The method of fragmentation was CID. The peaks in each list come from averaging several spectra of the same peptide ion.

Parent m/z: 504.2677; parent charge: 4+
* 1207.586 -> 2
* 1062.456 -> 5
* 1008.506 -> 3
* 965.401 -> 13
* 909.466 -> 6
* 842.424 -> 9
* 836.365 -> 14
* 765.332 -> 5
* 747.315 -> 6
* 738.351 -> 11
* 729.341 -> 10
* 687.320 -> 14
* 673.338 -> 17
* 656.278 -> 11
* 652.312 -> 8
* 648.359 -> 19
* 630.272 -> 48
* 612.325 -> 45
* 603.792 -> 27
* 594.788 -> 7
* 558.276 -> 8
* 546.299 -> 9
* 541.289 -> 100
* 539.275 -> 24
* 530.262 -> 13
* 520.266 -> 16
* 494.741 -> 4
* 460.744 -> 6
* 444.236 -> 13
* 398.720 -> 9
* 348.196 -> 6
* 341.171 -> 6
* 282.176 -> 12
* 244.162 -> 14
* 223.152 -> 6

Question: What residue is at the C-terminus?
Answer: K, lysine.

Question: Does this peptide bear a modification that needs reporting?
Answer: None to report.

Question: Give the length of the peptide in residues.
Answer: Length: 19 residues.

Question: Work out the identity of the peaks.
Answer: 244.162 (y2) | 444.236 (y4) | 494.741 (b9-18^2+) | 520.266 (b4) | 530.262 (b10-18^2+) | 539.275 (b10^2+) | 541.289 (y5) | 594.788 (b11-18^2+) | 603.792 (b11^2+) | 612.325 (y6) | 648.359 (b5) | 652.312 (b12^2+) | 1008.506 (y10)

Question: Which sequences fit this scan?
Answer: LKDYKPSSSAEPVAPAEPK
Estimated probability: 99%
Other possibilities: n/a

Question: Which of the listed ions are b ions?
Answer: b4, b5, b10, b11 and b12.

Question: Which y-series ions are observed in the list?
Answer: y2, y4, y5, y6 and y10.